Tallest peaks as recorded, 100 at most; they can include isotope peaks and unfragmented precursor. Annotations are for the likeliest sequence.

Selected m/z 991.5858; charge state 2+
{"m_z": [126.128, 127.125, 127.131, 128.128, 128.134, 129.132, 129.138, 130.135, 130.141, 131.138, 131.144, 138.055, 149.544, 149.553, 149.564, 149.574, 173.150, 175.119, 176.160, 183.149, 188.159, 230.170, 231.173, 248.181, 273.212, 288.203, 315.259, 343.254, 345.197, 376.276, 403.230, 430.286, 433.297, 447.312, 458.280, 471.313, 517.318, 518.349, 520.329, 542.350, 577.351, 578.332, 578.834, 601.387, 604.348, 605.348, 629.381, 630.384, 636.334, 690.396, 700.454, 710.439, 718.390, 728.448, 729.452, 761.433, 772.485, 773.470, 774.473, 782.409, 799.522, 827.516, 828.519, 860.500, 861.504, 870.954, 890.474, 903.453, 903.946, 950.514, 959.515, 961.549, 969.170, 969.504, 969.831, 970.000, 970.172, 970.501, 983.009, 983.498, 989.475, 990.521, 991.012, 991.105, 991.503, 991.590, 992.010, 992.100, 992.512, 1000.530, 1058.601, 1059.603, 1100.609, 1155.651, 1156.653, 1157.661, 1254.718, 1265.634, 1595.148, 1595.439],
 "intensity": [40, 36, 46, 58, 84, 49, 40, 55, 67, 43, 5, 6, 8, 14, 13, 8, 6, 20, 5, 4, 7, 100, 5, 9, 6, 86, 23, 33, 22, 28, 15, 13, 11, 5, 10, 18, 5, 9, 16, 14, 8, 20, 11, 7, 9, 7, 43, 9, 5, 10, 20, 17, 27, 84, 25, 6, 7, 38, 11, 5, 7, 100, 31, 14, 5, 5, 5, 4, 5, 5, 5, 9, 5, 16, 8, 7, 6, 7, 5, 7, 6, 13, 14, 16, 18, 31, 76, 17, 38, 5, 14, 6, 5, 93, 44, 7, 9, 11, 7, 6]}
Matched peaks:
reporter: 126.128
reporter: 127.125
reporter: 127.131
reporter: 128.128
reporter: 128.134
reporter: 129.132
reporter: 129.138
reporter: 130.135
reporter: 130.141
reporter: 131.138
reporter: 131.144
intact tag: 230.170
intact tag iso1: 231.173
a1: 315.259
b1: 343.254
y1: 376.276
y2: 433.297
b2: 471.313
y3: 520.329
b3: 542.350
y10^2+: 578.332
y10^2+ iso1: 578.834
y4-H2O: 601.387
b4: 629.381
b4 iso1: 630.384
a5: 700.454
b5-H2O: 710.439
b5: 728.448
b5 iso1: 729.452
y6: 773.470
y6 iso1: 774.473
a6: 799.522
b6: 827.516
b6 iso1: 828.519
y7: 860.500
y7 iso1: 861.504
y8: 961.549
precursor^2+: 991.590
precursor^2+ iso1: 992.100
y9: 1058.601
y9 iso1: 1059.603
y10: 1155.651
y10 iso1: 1156.653
y10 iso2: 1157.661
y11: 1254.718
Likeliest peptide: [TMT6plex]-LQASVVPPTSPGVSGK[TMT6plex]
Confidence: 99%
Neutral mass: 1981.157 Da | Order taken from the database: P11-V13
Likely interfering peptide: [TMT6plex]-ISSSNPYSTVTVDDIR [z=2] - y1 175.119, y2 288.203, y3 403.230, b2 430.286, b3 517.318, b4 604.348, b5 718.390, y11 1265.634

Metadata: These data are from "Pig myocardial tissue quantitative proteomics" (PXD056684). Derived from Sus scrofa domesticus. Sample conditions: strain: Large White; material: myocardial tissue. The digesting enzyme was trypsin. MS instrument: Orbitrap Fusion | fragmentation: HCD.